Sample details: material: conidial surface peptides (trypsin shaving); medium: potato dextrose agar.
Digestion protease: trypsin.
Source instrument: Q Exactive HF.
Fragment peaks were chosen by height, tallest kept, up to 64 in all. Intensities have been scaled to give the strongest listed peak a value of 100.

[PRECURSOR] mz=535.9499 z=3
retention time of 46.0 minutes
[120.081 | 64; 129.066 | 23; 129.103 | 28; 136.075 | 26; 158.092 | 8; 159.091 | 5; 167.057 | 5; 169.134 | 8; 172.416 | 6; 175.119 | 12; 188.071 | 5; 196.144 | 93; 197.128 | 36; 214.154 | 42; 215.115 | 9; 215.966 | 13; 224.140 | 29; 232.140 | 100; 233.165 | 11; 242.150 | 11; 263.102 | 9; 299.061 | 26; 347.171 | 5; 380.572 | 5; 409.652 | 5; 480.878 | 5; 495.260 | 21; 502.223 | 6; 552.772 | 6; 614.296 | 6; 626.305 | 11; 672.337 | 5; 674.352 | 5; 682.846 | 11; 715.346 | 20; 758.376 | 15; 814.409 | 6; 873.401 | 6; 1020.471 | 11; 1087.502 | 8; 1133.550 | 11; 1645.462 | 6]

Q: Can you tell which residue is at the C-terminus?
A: Residue: arginine (R).

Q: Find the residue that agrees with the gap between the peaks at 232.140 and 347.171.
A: The two peaks differ by 115.031; this matches aspartate (D), residue mass 115.027.

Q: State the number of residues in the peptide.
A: It has 14 residues.

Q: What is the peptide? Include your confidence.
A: QIIFDTGVTQRDGR [99%]

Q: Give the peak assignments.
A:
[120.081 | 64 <imm(F)>; 129.066 | 23 <unassigned>; 129.103 | 28 <unassigned>; 136.075 | 26 <unassigned>; 158.092 | 8 <y1-NH3>; 159.091 | 5 <unassigned>; 167.057 | 5 <unassigned>; 169.134 | 8 <unassigned>; 172.416 | 6 <unassigned>; 175.119 | 12 <y1>; 188.071 | 5 <unassigned>; 196.144 | 93 <unassigned>; 197.128 | 36 <unassigned>; 214.154 | 42 <a2>; 215.115 | 9 <y2-NH3>; 215.966 | 13 <unassigned>; 224.140 | 29 <b2-H2O>; 232.140 | 100 <y2>; 233.165 | 11 <unassigned>; 242.150 | 11 <b2>; 263.102 | 9 <int. FD>; 299.061 | 26 <unassigned>; 347.171 | 5 <y3>; 380.572 | 5 <unassigned>; 409.652 | 5 <unassigned>; 480.878 | 5 <unassigned>; 495.260 | 21 <y9²⁺>; 502.223 | 6 <unassigned>; 552.772 | 6 <y10²⁺>; 614.296 | 6 <y5-NH3>; 626.305 | 11 <y11²⁺>; 672.337 | 5 <unassigned>; 674.352 | 5 <unassigned>; 682.846 | 11 <y12²⁺>; 715.346 | 20 <y6-NH3>; 758.376 | 15 <b7-NH3>; 814.409 | 6 <y7-NH3>; 873.401 | 6 <unassigned>; 1020.471 | 11 <unassigned>; 1087.502 | 8 <y10-NH3>; 1133.550 | 11 <unassigned>; 1645.462 | 6 <unassigned>]